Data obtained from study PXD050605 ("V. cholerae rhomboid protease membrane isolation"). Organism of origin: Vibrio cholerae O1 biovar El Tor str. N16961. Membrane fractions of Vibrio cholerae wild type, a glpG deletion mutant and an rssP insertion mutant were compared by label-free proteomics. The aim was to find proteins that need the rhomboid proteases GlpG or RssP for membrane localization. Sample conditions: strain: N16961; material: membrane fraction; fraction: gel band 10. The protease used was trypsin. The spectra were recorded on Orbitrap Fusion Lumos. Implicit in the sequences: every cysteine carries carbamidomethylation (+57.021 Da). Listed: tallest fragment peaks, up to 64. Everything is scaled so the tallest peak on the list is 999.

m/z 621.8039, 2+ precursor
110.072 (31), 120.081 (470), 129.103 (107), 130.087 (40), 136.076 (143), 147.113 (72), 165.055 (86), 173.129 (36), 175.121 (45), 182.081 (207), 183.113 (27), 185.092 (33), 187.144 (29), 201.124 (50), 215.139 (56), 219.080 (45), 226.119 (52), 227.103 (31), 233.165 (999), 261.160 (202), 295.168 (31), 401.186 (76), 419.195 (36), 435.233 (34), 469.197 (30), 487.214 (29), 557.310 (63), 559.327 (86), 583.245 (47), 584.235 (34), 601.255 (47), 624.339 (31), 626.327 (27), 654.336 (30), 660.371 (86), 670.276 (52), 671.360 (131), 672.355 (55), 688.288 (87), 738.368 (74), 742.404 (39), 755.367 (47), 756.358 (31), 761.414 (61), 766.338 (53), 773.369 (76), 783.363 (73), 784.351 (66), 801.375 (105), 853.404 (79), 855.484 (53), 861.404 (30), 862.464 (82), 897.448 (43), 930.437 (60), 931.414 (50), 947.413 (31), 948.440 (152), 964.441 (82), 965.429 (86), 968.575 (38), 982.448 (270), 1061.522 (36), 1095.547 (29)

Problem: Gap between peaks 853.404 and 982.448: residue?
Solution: Spacing 129.044 -> glutamate (E), residue mass 129.043.

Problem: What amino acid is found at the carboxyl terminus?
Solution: Tyrosine, i.e. Y.

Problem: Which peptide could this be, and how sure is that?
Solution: FIEDNKNSLY (high)

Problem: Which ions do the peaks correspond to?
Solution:
120.08	immonium F
136.08	immonium Y
173.13	int(SL-CO)
182.08	y1
183.11	int(SL-H2O)
201.12	int(SL)
233.17	a2
261.16	b2
295.17	y2
487.21	b4-H2O
601.26	b5-H2O
624.34	y5
738.37	y6
853.40	y7
861.40	b7
930.44	b8-H2O
931.41	b8-NH3
948.44	b8
964.44	y8-H2O
965.43	y8-NH3
982.45	y8
1061.52	b9
1095.55	y9